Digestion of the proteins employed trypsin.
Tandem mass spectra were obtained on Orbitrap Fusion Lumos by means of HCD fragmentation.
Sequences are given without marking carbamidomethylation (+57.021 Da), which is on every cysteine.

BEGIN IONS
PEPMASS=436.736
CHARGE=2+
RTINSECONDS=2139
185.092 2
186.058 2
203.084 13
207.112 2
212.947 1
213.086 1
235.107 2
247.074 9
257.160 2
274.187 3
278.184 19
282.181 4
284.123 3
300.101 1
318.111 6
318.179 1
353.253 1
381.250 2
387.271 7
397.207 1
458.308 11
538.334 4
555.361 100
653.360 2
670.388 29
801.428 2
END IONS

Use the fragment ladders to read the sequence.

For the precursor at m/z 436.736 in charge state 2+, the neutral mass is 871.457 Da.

y series (read from the C-terminus; start 19.018, water plus a proton):
y2 274.187: +255.169 = maybe R + V; order not shown
y3 387.271: +113.084 = L/I
y4 458.308: +71.037 = A
y5 555.361: +97.053 = P
y6 670.388: +115.027 = D
y7 801.428: +131.040 = M
How far from the last y ion to MH+? 71.04 = A

The b series goes from the N-terminus, and its starting value is a proton (1.007):
b2 203.084: +202.077 = maybe A + M, or D + S, or T + T; order not shown
b3 318.111: +115.027 = D

Putting the steps together: AMDPAL[255.169]. This is not a full sequence. Read L as L or I.

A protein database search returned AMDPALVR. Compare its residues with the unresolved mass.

Gap 255.169 -> VR (255.170)
Calculated mass 871.459 Da; observed 871.457 Da.

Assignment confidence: very high, 99%
Peak assignments: 185.092 = int. DP-CO, 203.084 = b2, 213.086 = int. DP, 247.074 = int. MD, 257.160 = y2-NH3, 274.187 = y2, 278.184 = y5 2+, 282.181 = int. PAL, 284.123 = int. DPA, 300.101 = b3-H2O, 318.111 = b3, 381.250 = int. PALV, 387.271 = y3, 397.207 = int. DPAL, 458.308 = y4, 538.334 = y5-NH3, 555.361 = y5, 653.360 = y6-NH3, 670.388 = y6, 801.428 = y7